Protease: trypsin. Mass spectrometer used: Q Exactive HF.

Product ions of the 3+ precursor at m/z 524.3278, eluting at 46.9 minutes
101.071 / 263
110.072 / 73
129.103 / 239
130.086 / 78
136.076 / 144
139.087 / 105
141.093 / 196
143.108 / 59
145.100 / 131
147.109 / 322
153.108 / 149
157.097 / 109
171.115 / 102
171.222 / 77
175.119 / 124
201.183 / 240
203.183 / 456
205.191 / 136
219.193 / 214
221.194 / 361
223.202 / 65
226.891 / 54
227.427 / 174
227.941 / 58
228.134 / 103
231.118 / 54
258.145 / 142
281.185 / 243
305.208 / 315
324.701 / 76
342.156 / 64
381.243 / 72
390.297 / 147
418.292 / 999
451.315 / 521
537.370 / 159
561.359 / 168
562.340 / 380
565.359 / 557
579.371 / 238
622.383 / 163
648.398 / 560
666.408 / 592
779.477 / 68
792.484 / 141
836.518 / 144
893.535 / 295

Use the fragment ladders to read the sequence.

At charge 3+, a precursor m/z of 524.3278 gives a neutral mass of 1569.962 Da.

y ladder (C-terminus first), start = water + proton (19.018):
y1 451.315: +432.297 = K(+304.21)
y2 579.371: +128.056 = Q
y ion 792.484: +213.113 = a gap, perhaps G + R, or N + V
Final y -> MH+: 778.48 = an unread stretch

b ladder, starting at 1.007 for a proton, read from the N-terminus:
b1 418.292: +417.285 = L/I with the terminal +304.21
b2 565.359: +147.067 = F
b3 666.408: +101.049 = T
b5 836.518: +170.110 = a gap, perhaps A + V, or G + L/I
b6 893.535: +57.017 = G
Interval from the last b ion to the full peptide (MH+ less H2O): 659.42 = an unread stretch

b 666.408 plus y 792.484 differs from the neutral mass plus two protons by 113.08 = L/I
b 836.518 plus y 792.484 differs from the neutral mass plus two protons by 57.03 = G
b 893.535 plus y 579.371 differs from the neutral mass plus two protons by 99.07 = V

The spectrum matches [+304.2054]-LFTIGGVQK[+304.2054], whose calculated mass is 1569.970 Da. The masses do not tell L from I, so that choice is not read from the ladders.

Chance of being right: 99%
Interpreted peaks:
ion	m/z
Q immonium	101.071
internal GV-28	129.103
internal GV	157.097
internal VQ	228.134
a1	390.297
b1	418.292
y1	451.315
a2	537.370
y2-18	561.359
y2-17	562.340
b2	565.359
y2	579.371
b3-18	648.398
b3	666.408
y5	792.484
b5	836.518
b6	893.535